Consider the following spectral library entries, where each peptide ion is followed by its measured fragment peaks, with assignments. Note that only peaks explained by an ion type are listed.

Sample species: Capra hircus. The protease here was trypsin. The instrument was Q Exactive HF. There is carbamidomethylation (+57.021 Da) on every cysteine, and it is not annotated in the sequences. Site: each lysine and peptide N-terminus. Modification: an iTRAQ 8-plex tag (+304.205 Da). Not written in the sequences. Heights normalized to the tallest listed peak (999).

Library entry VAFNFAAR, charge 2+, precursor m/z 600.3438
158.092=230 (y1-NH3),
175.119=999 (y1),
229.134=188 (y2-NH3),
246.155=152 (y2),
404.277=618 (b1),
447.319=284 (a2),
464.259=204 (y4),
475.313=790 (b2),
561.284=158 (y5-NH3),
578.306=257 (y5),
622.386=187 (b3),
725.372=352 (y6),
736.431=376 (b4),
796.410=918 (y7)
Probability: 99%

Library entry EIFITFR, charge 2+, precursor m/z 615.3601
102.055=181 (imm. E),
112.087=155 (imm. R-NH3),
158.093=209 (y1-NH3),
175.119=885 (y1),
305.160=238 (y2-NH3),
305.210=250 (intact tag),
322.188=163 (y2),
406.205=141 (y3-NH3),
423.237=151 (y3),
434.252=999 (b1),
547.333=543 (b2),
683.387=317 (y5),
694.404=568 (b3),
796.473=524 (y6)
Probability: 99%

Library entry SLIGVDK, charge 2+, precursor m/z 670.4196
364.247=95 (a1),
392.240=999 (b1),
451.314=791 (y1),
477.330=368 (a2),
487.317=391 (b2-H2O),
505.325=889 (b2),
566.339=317 (y2),
590.416=231 (a3),
618.416=444 (b3),
665.409=99 (y3),
675.430=534 (b4),
722.433=532 (y4),
746.500=97 (a5),
774.499=203 (b5),
835.520=206 (y5),
889.525=335 (b6),
948.598=106 (y6)
Probability: 99%